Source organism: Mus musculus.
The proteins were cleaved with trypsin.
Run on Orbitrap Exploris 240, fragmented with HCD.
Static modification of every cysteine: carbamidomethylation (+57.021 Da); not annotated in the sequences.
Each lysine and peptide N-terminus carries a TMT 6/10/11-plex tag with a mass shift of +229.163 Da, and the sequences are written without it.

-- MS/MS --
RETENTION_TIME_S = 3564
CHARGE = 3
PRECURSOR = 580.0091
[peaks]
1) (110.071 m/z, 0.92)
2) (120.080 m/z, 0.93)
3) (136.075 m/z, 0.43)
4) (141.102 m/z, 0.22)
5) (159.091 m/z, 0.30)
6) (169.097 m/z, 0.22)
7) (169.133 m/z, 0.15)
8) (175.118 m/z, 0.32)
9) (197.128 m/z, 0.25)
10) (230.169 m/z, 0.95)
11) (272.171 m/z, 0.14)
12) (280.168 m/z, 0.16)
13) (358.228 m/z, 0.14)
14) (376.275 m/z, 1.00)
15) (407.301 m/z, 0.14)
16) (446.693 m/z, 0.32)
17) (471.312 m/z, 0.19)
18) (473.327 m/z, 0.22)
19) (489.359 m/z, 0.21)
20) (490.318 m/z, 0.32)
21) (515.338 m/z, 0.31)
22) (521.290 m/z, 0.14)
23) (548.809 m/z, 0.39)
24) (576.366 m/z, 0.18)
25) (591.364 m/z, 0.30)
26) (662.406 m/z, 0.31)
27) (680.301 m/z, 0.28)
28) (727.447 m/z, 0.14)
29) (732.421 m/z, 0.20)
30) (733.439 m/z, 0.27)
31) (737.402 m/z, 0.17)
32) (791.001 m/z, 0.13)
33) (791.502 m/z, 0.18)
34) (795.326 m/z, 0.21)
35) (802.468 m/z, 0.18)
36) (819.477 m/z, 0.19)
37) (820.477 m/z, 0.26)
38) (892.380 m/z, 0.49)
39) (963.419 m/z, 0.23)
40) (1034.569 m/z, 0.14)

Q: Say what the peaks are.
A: {"y1": 376.275, "cleaved tag": 230.169, "immonium F": 120.080, "y2": 490.318, "b3": 515.338, "b4": 662.406, "y3": 591.364, "b5": 733.439, "b6": 820.477, "y5": 819.477, "b6-H2O": 802.468, "b8": 1034.569}

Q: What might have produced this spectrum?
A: TLAFASVDLTNK (firm, 99%)